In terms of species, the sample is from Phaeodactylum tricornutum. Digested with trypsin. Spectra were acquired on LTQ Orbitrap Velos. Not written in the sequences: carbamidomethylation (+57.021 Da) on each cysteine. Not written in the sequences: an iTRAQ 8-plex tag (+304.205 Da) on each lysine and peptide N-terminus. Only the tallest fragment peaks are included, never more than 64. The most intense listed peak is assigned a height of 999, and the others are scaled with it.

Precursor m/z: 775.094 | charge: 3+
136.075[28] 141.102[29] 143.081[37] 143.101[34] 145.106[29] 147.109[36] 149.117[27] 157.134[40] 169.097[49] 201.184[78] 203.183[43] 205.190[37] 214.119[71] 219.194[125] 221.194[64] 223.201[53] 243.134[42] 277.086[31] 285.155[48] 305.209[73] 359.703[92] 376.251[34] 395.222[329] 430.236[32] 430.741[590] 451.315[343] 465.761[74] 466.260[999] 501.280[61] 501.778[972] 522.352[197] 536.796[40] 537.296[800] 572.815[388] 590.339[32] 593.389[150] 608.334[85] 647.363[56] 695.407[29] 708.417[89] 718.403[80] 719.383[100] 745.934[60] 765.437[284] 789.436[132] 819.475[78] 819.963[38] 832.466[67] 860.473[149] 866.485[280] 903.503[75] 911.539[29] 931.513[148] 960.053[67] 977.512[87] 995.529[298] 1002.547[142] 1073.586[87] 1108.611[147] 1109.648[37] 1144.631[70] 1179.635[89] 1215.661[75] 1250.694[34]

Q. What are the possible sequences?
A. AAAEAAAAAAAAIETGDAAK (prob. 99%)

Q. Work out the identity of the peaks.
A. {"451.32": "y1", "522.35": "y2", "593.39": "y3", "708.42": "y4", "765.44": "y5", "866.49": "y6", "995.53": "y7", "1108.61": "y8", "1179.64": "y9", "1250.69": "y10", "376.25": "b1", "647.36": "b4", "718.40": "b5", "789.44": "b6", "860.47": "b7", "931.51": "b8", "1002.55": "b9", "1073.59": "b10", "1144.63": "b11", "1215.66": "b12", "977.51": "y7-18", "214.12": "int AAA", "285.16": "int AAAA", "305.21": "intact tag"}

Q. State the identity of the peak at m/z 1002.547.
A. The signal at m/z 1002.547 is annotated b9: the first 9 residues (AAAEAAAAA), charge 1+.

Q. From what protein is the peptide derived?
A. CMP/dCMP-type deaminase domain-containing protein (PHATRDRAFT_46623, B7G1W7), residues 481 to 500.

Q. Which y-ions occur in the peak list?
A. y1, y2, y3, y4, y5, y6, y7, y8, y9 and y10.